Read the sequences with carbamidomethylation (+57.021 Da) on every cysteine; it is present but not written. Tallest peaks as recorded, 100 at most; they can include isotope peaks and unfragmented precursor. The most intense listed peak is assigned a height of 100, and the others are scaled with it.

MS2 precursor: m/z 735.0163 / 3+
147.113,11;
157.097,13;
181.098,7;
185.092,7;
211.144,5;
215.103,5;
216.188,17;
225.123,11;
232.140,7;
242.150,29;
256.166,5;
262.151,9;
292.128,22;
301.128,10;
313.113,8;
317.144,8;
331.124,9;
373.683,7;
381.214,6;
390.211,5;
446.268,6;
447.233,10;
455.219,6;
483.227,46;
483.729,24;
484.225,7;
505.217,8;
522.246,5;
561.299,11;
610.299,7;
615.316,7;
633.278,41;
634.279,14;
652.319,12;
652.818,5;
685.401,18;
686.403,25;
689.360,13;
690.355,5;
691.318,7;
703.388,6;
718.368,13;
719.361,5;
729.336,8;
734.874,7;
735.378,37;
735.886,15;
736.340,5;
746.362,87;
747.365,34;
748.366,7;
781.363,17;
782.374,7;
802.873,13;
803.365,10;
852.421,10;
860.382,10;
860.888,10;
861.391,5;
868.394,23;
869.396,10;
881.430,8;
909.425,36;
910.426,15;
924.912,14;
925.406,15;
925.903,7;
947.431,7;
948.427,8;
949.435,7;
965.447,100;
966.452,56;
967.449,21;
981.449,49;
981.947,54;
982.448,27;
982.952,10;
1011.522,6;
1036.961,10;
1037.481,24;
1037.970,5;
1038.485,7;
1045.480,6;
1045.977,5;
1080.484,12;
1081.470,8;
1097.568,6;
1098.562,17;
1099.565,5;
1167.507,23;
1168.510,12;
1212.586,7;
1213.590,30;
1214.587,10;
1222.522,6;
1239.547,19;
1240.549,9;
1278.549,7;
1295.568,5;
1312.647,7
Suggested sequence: IQLEDWN(+0.98)GRTSTADYASFK - 95%
Mods: deamidation on N7
Formula: C97H143N25O34
Calculated mass: 2202.0229 Da
Mass error: +1.9 ppm
Cleavages seen: 9 of 18
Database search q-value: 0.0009
Residues the ladder does not order: W6-N7, G8-D14, Y15-A16, S17-F18
Matched peaks: 147.113 (y(1)), 381.214 (y(3)), 615.316 (y(5)), 652.319 (y(12) 2+), 802.873 (y(14) 2+), 860.382 (y(15) 2+), 924.912 (y(16) 2+), 981.449 (y(17) 2+), 1045.480 (y(18) 2+), 242.150 (b(2)), 1036.961 (y(18)-NH3 2+), 225.123 (b(2)-NH3), 729.336 (parent-NH3 3+), 652.818 (y(12) 2+ 13C), 860.888 (y(15) 2+ 13C), 861.391 (y(15) 2+ 13C2), 925.406 (y(16) 2+ 13C), 925.903 (y(16) 2+ 13C2), 981.947 (y(17) 2+ 13C), 982.448 (y(17) 2+ 13C2), 982.952 (y(17) 2+ 13C3), 1045.977 (y(18) 2+ 13C)

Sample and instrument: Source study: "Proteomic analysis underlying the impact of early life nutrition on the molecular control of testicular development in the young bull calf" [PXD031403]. Sample origin: Bos taurus. Recorded for this sample: material: testes parenchyma. The proteins had been digested by trypsin. Instrument: Q Exactive, HCD.